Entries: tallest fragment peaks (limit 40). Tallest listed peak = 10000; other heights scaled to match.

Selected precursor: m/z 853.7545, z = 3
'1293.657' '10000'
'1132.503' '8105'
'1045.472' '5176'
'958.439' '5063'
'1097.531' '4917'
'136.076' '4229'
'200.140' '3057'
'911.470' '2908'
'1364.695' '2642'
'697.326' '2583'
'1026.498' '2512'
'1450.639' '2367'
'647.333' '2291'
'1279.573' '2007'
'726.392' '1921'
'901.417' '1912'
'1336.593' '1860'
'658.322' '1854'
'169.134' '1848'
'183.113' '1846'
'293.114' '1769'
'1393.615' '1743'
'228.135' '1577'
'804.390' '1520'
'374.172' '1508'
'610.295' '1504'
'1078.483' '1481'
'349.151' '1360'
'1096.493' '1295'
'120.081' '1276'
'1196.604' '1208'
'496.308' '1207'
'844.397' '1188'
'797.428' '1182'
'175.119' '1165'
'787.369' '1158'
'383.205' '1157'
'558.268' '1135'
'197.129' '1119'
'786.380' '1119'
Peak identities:
175.12 → y1
726.39 → y6
797.43 → y7
911.47 → y8
1026.50 → y9
1097.53 → y10
1196.60 → y11
1293.66 → y12
647.33 → y12 2+
1364.70 → y13
228.14 → b2
804.39 → b7
1096.49 → b9
374.17 → b3-NH3
558.27 → b5-H2O
658.32 → b6-NH3
786.38 → b7-H2O
787.37 → b7-NH3
1078.48 → b9-H2O
200.14 → a2
169.13 → internal PV-CO
197.13 → internal PV
293.11 → internal EY
349.15 → internal YAN
136.08 → Y immonium
Hits:
1. QVYANVEYEVAPVADNATELHAR (secure)
Modifications: none | Theoretical neutral mass: 2558.2401 Da | Precursor mass error: +0.6 ppm | Share of listed intensity explained: 59% | Cleavages seen: 12 of 22 | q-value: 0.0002 | Neutral mass: 2558.242 Da | Order taken from the database: Q1-V2, Y3-E7, Y8-E9, T18-A22
Looks chimeric with: GSLGGGFSSGGFSGGSFSR [z=2] - y6 610.30, y7 697.33, y8 844.40, y9 901.42, y10 958.44, y11 1045.47, y12 1132.50, y13 1279.57, y14 1336.59, y15 1393.62, y16 1450.64

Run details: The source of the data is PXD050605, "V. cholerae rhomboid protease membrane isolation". Material from Vibrio cholerae O1 biovar El Tor str. N16961 was analysed. Sample details: strain: N16961; material: membrane fraction; fraction: gel band 10. Proteins were cut into peptides with trypsin. Mass spectrometer used: Orbitrap Fusion Lumos.